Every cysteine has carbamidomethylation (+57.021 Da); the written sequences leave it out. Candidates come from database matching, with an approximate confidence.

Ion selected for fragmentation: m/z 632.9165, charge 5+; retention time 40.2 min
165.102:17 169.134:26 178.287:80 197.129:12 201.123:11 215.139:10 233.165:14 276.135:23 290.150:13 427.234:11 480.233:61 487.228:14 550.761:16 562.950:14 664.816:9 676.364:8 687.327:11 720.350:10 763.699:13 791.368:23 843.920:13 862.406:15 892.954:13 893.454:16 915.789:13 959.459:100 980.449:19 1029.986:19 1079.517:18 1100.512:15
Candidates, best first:
- AAFQPVFLEVVDESYRHNVPAGSESHFK (very likely)
Molecular formula: C144H210N38O43; Cleavages seen: 7 of 27; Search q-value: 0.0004; Organism: Escherichia coli
Interpreted peaks:
* 169.134 = internal-PV-CO
* 197.129 = internal-PV
* 276.135 = internal-FQ
* 290.150 = b3
* 480.233 = y9++
* 791.368 = y7
* 862.406 = y8
* 959.459 = y9
* 980.449 = y17++
* 1029.986 = y18++
* 1079.517 = y19++

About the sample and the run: Sample: Escherichia coli. Sample details: run type: fraction series; strain: K12; material: affinity pull-down eluate from cell lysate; genotype: SPA-tagged nusG; treatment: anti-FLAG pull-down, bait NusG; extract: sulfo-SDA crosslinked tryptic peptides, peptide size exclusion fraction; fraction: SEC fraction 06. The proteins were cleaved with trypsin. Analysis was carried out on Orbitrap Fusion Lumos.